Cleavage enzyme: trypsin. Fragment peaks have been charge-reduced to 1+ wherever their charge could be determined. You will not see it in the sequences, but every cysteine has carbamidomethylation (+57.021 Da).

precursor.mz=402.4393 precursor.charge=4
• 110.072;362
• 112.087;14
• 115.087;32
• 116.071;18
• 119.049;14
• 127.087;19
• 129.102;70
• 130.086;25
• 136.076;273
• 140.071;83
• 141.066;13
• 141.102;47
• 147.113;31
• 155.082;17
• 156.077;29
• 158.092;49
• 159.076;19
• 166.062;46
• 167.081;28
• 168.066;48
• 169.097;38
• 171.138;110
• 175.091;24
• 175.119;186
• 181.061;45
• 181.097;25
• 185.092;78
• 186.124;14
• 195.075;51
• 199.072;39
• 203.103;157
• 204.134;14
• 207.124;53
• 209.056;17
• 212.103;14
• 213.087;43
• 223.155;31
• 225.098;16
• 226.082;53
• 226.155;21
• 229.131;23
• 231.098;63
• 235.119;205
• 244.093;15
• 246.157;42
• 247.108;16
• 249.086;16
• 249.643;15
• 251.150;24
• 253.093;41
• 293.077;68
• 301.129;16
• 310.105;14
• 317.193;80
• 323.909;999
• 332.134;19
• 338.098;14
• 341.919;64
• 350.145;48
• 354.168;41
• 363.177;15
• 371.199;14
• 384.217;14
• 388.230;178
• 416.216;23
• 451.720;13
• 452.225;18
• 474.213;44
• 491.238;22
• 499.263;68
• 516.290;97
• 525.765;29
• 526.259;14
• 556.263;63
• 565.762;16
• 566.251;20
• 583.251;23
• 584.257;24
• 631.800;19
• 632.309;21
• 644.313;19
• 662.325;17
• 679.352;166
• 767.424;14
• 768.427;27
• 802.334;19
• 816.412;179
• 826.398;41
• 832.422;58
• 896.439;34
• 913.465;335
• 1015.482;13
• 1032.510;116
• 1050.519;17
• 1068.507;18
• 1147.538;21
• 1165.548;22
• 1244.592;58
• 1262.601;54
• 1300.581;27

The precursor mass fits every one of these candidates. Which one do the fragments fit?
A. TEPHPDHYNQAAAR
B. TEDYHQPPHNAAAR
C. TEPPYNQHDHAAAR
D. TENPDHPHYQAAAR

Candidate D, TENPDHPHYQAAAR. Matched b and y ions: 6 for A, 5 for B, 5 for C and 14 for D.

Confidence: very strong
Identified fragments: immonium H (110.07) | immonium R-NH3 (112.09) | immonium Y (136.08) | y1-NH3 (158.09) | y1 (175.12) | a2 (203.10) | internal-HP-CO (207.12) | internal-NP (212.10) | b2-H2O (213.09) | internal-DH-CO (225.10) | internal-EN-H2O (226.08) | y2-NH3 (229.13) | b2 (231.10) | internal-HP (235.12) | internal-EN (244.09) | y2 (246.16) | internal-DH (253.09) | internal-HY (301.13) | y3 (317.19) | internal-PDH (350.15) | y4-NH3 (371.20) | y4 (388.23) | y5-NH3 (499.26) | y5 (516.29) | y9²⁺ (525.77) | internal-PDHPH (584.26) | y11²⁺ (631.80) | y6-NH3 (662.33) | y6 (679.35) | y7 (816.41) | y8-NH3 (896.44) | y8 (913.47) | y9 (1050.52) | y10-H2O (1147.54) | y10 (1165.55) | y11-H2O (1244.59) | y11 (1262.60)